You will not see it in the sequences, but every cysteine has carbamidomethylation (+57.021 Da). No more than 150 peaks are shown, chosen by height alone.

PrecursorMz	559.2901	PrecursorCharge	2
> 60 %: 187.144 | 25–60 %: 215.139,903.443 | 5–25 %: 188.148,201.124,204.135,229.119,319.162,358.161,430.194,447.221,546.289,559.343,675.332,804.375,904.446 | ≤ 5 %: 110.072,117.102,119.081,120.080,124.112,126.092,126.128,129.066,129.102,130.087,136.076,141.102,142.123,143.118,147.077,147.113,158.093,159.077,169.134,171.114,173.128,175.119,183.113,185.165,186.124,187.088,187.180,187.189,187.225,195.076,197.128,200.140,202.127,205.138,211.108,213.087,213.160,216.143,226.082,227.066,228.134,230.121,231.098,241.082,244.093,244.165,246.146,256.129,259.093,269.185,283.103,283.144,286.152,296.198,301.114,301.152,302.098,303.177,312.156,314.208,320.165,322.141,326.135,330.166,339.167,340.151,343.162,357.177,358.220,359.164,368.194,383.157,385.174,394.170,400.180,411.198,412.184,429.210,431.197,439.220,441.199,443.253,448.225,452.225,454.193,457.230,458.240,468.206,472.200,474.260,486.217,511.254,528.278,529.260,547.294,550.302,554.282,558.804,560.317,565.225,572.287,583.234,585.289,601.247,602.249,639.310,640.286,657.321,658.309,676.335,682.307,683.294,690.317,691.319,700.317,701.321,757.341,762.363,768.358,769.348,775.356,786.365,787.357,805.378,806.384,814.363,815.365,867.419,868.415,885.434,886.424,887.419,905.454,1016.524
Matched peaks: y1 at 147.113, y2 at 204.135, y3 at 319.162, y4 at 447.221, y5 at 546.289, y6 at 675.332, y7 at 804.375, y8 at 903.443, y8++ at 452.225, y9 at 1016.524, b2 at 215.139, b3 at 314.208, b4 at 443.253, y1-H2O at 129.102, y1-NH3 at 130.087, y2-H2O at 186.124, y3-H2O at 301.152, y4-H2O at 429.210, y4-NH3 at 430.194, y5-H2O at 528.278, y5-NH3 at 529.260, y6-H2O at 657.321, y6-NH3 at 658.309, y7-H2O at 786.365, y8-H2O at 885.434, y8-NH3 at 886.424, b2-H2O at 197.128, b3-H2O at 296.198, b5-H2O at 554.282, a2 at 187.144, int IV-CO at 185.165, int VQ-CO at 200.140, int VE-CO at 201.124, int VE-H2O at 211.108, int IV at 213.160, int VQ at 228.134, int VE at 229.119, int EE-CO at 231.098, int EE-H2O at 241.082, int QD at 244.093, int EE at 259.093, int QDG at 301.114, int EVQ-H2O at 339.167, int VEE-H2O at 340.151, int VQD at 343.162, int EVQ at 357.177, int VEE at 358.161, int VEEV at 457.230, int EEVQ at 486.217, int VE-CO iso1 at 202.127, y2 iso1 at 205.138, b2 iso1 at 216.143, int VE iso1 at 230.121, y3 iso1 at 320.165, int VEE iso1 at 359.164, y4-NH3 iso1 at 431.197, y4 iso1 at 448.225, y5 iso1 at 547.294, y6 iso1 at 676.335, y7 iso1 at 805.378, y7 iso2 at 806.384, y8 iso1 at 904.446, y8 iso2 at 905.454
Rank 1: TIVEEVQDGK (confidence 0.99)
Calculated monoisotopic mass: 1116.5663 Da; Precursor mass error: -0.6 ppm; Share of listed intensity explained: 85%; Bond coverage: 9 of 9; From protein: Keratin, type I cytoskeletal 17 (KRT17, Q04695); Position in protein: 410-419; Taxon: Homo sapiens; Measured neutral mass: 1116.566 Da; Residues whose order the peaks leave open: none

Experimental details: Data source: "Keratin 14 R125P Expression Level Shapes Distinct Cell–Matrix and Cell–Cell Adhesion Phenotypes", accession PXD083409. Material from Homo sapiens was analysed. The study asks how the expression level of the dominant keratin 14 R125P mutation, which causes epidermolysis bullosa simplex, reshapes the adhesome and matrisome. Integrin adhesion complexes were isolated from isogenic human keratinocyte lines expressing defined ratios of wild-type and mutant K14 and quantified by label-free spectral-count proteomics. Protease used: trypsin. The measurements were made on Q Exactive HF.